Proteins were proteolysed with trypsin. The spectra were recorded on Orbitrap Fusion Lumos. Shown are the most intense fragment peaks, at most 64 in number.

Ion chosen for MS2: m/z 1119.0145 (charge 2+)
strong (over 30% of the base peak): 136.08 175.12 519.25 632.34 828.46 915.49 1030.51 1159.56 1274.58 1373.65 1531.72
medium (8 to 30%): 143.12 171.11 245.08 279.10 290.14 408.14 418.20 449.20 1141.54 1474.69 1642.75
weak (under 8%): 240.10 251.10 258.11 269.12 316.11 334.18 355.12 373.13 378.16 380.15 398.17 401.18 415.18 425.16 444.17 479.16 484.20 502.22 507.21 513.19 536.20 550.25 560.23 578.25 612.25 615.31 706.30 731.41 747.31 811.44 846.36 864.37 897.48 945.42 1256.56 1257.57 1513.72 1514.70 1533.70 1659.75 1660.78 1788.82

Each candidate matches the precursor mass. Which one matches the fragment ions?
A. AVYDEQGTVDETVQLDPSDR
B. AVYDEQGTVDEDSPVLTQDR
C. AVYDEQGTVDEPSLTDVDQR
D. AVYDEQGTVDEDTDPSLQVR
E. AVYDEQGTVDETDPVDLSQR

Candidate B, AVYDEQGTVDEDSPVLTQDR. Matches (b and y ions) = 16 for A, 21 for B, 16 for C, 16 for D and 15 for E.

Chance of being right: 99%
What each peak is: y1 (175.12); y2 (290.14); y3 (418.20); y4 (519.25); y5 (632.34); y6 (731.41); y7 (828.46); y8 (915.49); y9 (1030.51); y10 (1159.56); y11 (1274.58); y12 (1373.65); y13 (1474.69); y14 (1531.72); y16 (1788.82); b2 (171.11); b3 (334.18); b4 (449.20); b5 (578.25); b6 (706.30); b8 (864.37); y3-NH3 (401.18); y4-NH3 (502.22); y5-NH3 (615.31); y8-H2O (897.48); y10-H2O (1141.54); y14-H2O (1513.72); y14-NH3 (1514.70); y15-NH3 (1642.75); b5-H2O (560.23); b8-H2O (846.36); b9-H2O (945.42); a2 (143.12); a5 (550.25); EQ-H2O internal (240.10); DE internal (245.08); YD-CO internal (251.10); EQ internal (258.11); YD internal (279.10); DEQ-H2O internal (355.12); DEQ internal (373.13); VYD internal (378.16); YDE internal (408.14); VYDE internal (507.21); YDEQ internal (536.20); imm(Y) (136.08)